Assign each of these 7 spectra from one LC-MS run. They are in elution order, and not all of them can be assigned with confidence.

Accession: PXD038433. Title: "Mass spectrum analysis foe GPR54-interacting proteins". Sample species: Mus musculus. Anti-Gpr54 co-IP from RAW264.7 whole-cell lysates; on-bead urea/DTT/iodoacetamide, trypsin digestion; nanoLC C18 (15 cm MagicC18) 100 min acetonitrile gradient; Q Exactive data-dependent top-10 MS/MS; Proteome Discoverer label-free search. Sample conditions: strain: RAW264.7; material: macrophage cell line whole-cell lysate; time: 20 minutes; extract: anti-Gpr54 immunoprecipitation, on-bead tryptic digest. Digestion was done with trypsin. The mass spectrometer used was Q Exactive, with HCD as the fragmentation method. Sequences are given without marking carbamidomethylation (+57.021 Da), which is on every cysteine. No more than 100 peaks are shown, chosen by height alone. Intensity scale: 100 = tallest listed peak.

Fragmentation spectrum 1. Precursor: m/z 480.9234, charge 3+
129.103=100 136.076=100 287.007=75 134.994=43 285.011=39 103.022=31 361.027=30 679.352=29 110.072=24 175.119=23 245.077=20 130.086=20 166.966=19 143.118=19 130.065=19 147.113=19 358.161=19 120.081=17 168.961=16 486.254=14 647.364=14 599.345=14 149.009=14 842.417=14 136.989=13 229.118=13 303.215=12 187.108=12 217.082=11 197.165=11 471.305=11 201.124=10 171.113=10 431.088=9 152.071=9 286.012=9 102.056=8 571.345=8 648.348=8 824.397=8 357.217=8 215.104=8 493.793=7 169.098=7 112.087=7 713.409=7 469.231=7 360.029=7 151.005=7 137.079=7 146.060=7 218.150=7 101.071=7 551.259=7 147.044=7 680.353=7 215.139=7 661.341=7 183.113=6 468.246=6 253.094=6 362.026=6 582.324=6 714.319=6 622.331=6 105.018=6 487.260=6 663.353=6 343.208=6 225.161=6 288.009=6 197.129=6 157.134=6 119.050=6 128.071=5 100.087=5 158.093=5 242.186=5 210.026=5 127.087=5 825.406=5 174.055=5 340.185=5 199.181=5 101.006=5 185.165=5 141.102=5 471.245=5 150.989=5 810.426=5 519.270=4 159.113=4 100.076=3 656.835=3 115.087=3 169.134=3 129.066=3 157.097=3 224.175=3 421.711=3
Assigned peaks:
147.113 → y1 +K
303.215 → y2 +R
622.331 → y4 +TW(diox)
679.352 → y5 +G
340.185 → y5^2
842.417 → y6 +Y
421.711 → y6^2
656.835 → y10^2
242.186 → b2 +KL
357.217 → b3 +D
486.254 → b4 +E
599.345 → b5 +L
129.103 → y1-H2O
130.086 → y1-NH3
661.341 → y5-H2O
824.397 → y6-H2O
224.175 → b2-H2O
225.161 → b2-NH3
468.246 → b4-H2O
469.231 → b4-NH3
582.324 → b5-NH3
571.345 → a5
358.161 → int(LDE)
471.245 → int(LDEL)
102.056 → Imm-E
112.087 → Imm-R-NH3
136.076 → Imm-Y
137.079 → Imm-Y iso1
487.260 → b4 iso1
680.353 → y5 iso1
825.406 → y6-H2O iso1
Possible sequences:
  KLDELYGTW(diox)RK, probability 90%

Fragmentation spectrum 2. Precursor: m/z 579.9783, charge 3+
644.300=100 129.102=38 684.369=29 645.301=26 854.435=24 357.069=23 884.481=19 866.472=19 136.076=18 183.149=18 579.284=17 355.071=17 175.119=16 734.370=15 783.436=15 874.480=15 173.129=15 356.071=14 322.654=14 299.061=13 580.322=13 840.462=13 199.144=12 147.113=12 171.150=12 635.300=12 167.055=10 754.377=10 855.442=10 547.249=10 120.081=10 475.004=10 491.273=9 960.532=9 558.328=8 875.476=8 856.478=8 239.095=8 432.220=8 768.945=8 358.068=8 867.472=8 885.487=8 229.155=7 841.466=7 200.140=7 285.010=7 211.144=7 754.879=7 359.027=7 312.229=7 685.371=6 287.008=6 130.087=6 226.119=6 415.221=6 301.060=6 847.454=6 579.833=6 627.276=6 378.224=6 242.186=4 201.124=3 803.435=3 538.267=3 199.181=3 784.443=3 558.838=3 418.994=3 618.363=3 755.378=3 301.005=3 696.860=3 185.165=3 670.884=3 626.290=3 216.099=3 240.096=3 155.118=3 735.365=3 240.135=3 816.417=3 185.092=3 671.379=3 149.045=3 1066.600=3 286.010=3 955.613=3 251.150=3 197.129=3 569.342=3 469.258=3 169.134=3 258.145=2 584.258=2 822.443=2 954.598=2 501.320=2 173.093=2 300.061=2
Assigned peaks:
175.119 → y1 +R
547.249 → y5
644.300 → y6 +P
322.654 → y6^2
854.435 → y8 +PI
569.342 → b5
684.369 → b6 +D
783.436 → b7 +V
884.481 → b8 +T
491.273 → b9^2 +P
626.290 → y6-H2O
627.276 → y6-NH3
866.472 → b8-H2O
645.301 → y6 iso1
685.371 → b6 iso1
784.443 → b7 iso1
855.442 → y8 iso1
867.472 → b8-H2O iso1
885.487 → b8 iso1
Possible sequences:
  IGRIEDVTPIPSD(-h2o)STR, probability 55%
  IGRIEDVTPIPSDST(-h2o)R, probability 20%
  IGRIEDVTPIPSDS(-h2o)TR, probability 10%

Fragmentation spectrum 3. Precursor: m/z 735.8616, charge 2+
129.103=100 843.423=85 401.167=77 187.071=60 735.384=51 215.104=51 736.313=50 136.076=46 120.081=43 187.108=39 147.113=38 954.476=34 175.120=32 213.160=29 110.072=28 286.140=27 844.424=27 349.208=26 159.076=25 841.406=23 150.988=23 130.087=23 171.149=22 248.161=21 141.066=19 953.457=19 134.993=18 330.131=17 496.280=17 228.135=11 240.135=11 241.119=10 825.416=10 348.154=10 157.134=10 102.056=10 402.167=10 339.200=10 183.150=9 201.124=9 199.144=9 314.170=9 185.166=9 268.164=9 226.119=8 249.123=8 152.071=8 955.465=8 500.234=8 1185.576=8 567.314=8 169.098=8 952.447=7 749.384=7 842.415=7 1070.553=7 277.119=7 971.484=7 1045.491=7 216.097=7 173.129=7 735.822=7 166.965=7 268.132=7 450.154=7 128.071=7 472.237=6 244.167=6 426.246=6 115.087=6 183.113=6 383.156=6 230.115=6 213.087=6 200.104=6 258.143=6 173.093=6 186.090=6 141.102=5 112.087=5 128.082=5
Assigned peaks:
147.113 → y1 +K
248.161 → y2 +T
349.208 → y3 +T
496.280 → y4 +F
567.314 → y5 +A
843.423 → y7 +P(ox)Y
971.484 → y8 +Q
1070.553 → y9 +V
1185.576 → y10 +D
187.071 → b2 +AD
286.140 → b3 +V
401.167 → b4 +D
500.234 → b5 +V
129.103 → y1-H2O
130.087 → y1-NH3
825.416 → y7-H2O
268.132 → b3-H2O
383.156 → b4-H2O
159.076 → a2
258.143 → a3
472.237 → a5
187.108 → int(DV-CO)
215.104 → int(DV)
228.135 → int(VQ)
249.123 → int(FT)
277.119 → int(P(ox)Y)
314.170 → int(VDV)
330.131 → int(DVD)
348.154 → int(P(ox)YA)
120.081 → Imm-F
136.076 → Imm-Y
402.167 → b4 iso1
844.424 → y7 iso1
Possible sequences:
  ADVDVQP(ox)YAFTTK, probability 75%

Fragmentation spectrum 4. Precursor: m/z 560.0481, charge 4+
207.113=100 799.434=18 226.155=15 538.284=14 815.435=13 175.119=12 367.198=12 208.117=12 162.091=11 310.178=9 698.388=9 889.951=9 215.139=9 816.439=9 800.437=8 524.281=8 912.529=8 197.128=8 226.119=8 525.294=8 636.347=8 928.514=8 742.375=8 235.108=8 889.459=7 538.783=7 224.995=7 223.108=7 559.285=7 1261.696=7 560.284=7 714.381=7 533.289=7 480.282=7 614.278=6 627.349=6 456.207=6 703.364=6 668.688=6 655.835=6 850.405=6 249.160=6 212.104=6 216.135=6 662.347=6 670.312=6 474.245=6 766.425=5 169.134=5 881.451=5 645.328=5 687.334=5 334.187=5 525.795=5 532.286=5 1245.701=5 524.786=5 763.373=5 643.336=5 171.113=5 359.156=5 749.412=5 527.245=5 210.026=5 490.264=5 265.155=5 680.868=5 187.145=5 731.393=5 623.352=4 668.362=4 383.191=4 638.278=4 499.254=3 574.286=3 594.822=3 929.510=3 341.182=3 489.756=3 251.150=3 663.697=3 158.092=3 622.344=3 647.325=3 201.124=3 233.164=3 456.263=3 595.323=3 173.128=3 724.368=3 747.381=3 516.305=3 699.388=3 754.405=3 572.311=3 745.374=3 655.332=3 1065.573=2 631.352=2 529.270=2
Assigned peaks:
310.178 → y2 +YK
367.198 → y3 +G
480.282 → y4 +L
627.349 → y5 +F
698.388 → y6 +A
799.434 → y7 +T
912.529 → y8 +L
1065.573 → y9 +H(ox)
533.289 → y9^2
1261.696 → y11 +PV
631.352 → y11^2
889.459 → y16^2
668.362 → y18^3 +PK
538.284 → y19^4 +F
235.108 → b2 +SF
643.336 → b18^3
341.182 → y6-NH3^2
524.281 → y9-H2O^2
622.344 → y11-H2O^2
207.113 → a2
359.156 → int(KDD)
456.207 → int(PKDD)
527.245 → int(PKDDA)
614.278 → int(PKDDAS)
208.117 → a2 iso1
524.786 → y9-H2O^2 iso1
699.388 → y6 iso1
800.437 → y7 iso1
Possible sequences:
  SFPKDDASKPVH(ox)LTAFLGYK, probability 35%
  SFPKDDASKP(ox)VHLTAFLGYK, probability 5%
  SFP(ox)KDDASKPVHLTAFLGYK, probability 5%

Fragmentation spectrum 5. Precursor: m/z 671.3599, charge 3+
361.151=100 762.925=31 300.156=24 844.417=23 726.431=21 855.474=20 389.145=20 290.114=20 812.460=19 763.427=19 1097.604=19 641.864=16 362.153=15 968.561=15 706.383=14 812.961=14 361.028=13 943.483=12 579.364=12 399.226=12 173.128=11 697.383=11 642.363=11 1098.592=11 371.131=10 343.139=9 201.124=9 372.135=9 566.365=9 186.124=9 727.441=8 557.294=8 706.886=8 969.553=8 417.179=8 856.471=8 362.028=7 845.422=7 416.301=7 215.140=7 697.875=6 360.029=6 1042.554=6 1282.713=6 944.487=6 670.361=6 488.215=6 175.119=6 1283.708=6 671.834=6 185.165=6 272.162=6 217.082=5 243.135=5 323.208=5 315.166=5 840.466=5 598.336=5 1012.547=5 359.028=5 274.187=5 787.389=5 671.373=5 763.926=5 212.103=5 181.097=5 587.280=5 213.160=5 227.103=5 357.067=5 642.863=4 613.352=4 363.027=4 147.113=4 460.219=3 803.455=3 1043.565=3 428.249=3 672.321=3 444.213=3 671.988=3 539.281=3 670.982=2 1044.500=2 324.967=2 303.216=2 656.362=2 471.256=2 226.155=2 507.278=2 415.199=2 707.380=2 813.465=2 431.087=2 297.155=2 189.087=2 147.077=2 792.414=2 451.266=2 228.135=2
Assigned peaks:
147.113 → y1 +K
303.216 → y2 +R
416.301 → y3 +L
579.364 → y4 +Y
726.431 → y5 +F
855.474 → y6 +E
968.561 → y7 +L
1097.604 → y8 +E
613.352 → y9^2 +K
1282.713 → y10 +G
641.864 → y10^2
706.383 → y11^2 +E
762.925 → y12^2 +L
812.460 → y13^2 +V
389.145 → b4
488.215 → b5 +V
1044.500 → b10
697.383 → y11-H2O^2
697.875 → y11-NH3^2
803.455 → y13-H2O^2
371.131 → b4-H2O
361.151 → a4
460.219 → a5
297.155 → int(EGK-H2O)
300.156 → int(LEG)
315.166 → int(EGK)
399.226 → int(VLEG)
417.179 → int(D(-h2o)GYV)
428.249 → int(LEGK)
444.213 → int(EGKE)
362.153 → a4 iso1
642.363 → y10^2 iso1
642.863 → y10^2 iso2
706.886 → y11^2 iso1
763.427 → y12^2 iso1
763.926 → y12^2 iso2
812.961 → y13^2 iso1
813.465 → y13^2 iso2
856.471 → y6 iso1
1283.708 → y10 iso1
Possible sequences:
  AD(-h2o)GYVLEGKELEFYLRK, probability 85%

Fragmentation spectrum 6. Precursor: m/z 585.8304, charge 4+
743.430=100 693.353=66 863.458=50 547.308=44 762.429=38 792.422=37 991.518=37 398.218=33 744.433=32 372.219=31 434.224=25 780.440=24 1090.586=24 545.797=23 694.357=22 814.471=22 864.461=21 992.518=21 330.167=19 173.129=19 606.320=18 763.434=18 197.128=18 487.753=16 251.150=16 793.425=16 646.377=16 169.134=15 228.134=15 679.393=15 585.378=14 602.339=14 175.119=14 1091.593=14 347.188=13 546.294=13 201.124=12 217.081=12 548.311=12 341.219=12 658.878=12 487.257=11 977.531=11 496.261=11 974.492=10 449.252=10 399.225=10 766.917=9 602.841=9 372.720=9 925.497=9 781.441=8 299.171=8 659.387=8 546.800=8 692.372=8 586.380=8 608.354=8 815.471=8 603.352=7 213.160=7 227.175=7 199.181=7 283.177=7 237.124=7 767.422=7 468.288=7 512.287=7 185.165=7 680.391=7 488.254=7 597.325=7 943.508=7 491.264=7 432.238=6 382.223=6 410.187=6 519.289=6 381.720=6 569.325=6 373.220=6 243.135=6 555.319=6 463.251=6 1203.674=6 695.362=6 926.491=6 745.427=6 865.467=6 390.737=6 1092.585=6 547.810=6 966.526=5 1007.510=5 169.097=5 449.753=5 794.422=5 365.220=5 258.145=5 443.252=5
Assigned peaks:
175.119 → y1 +R
519.289 → y4 +SKE
606.320 → y5 +S
693.353 → y6 +S
792.422 → y7 +V
863.458 → y8 +A
432.238 → y8^2
991.518 → y9 +Q
496.261 → y9^2
1090.586 → y10 +V
545.797 → y10^2
1203.674 → y11 +I
602.339 → y11^2
658.878 → y12^2 +L
766.917 → y14^2 +SE
468.288 → b4
299.171 → b9^3
974.492 → y9-NH3
487.257 → y9-H2O^2
487.753 → y9-NH3^2
283.177 → b2-NH3
692.372 → b7-NH3
1007.510 → b10-NH3
258.145 → int(AVS)
330.167 → int(SEL)
341.219 → int(IVQ)
443.252 → int(SELI)
488.254 → y9-NH3^2 iso1
546.294 → y10^2 iso1
546.800 → y10^2 iso2
602.841 → y11^2 iso1
694.357 → y6 iso1
695.362 → y6 iso2
767.422 → y14^2 iso1
793.425 → y7 iso1
794.422 → y7 iso2
864.461 → y8 iso1
865.467 → y8 iso2
992.518 → y9 iso1
1091.593 → y10 iso1
Possible sequences:
  (carb)-KKPAGPSVSELIVQAVSSSKER, probability 75%
  KK(carb)PAGPSVSELIVQAVSSSKER, probability 5%
  K(carb)KPAGPSVSELIVQAVSSSKER, probability 5%

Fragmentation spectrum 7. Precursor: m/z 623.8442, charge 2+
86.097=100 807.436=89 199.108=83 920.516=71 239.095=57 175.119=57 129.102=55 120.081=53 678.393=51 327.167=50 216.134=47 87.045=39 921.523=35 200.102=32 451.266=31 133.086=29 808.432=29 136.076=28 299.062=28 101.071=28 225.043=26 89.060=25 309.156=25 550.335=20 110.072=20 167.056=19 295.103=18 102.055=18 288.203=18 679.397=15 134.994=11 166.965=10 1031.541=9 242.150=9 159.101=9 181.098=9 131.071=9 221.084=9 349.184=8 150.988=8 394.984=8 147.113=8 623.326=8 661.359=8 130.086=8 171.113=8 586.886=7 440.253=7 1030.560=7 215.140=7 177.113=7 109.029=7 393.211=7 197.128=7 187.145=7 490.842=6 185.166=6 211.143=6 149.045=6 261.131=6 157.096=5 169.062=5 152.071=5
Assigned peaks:
175.119 → y1 +R
288.203 → y2 +I
451.266 → y3 +Y
550.335 → y4 +V
678.393 → y5 +Q
807.436 → y6 +E
920.516 → y7 +L
199.108 → b2 +(fo)-VA
327.167 → b3 +Q
440.253 → b4 +L
1030.560 → y8-H2O
181.098 → b2-H2O
309.156 → b3-H2O
171.113 → a2
200.102 → int(AQ)
242.150 → int(QL)
86.097 → Imm-L/I
101.071 → Imm-Q
102.055 → Imm-E
136.076 → Imm-Y
679.397 → y5 iso1
808.432 → y6 iso1
921.523 → y7 iso1
Possible sequences:
  (fo)-VAQLEQVYIR, probability 80%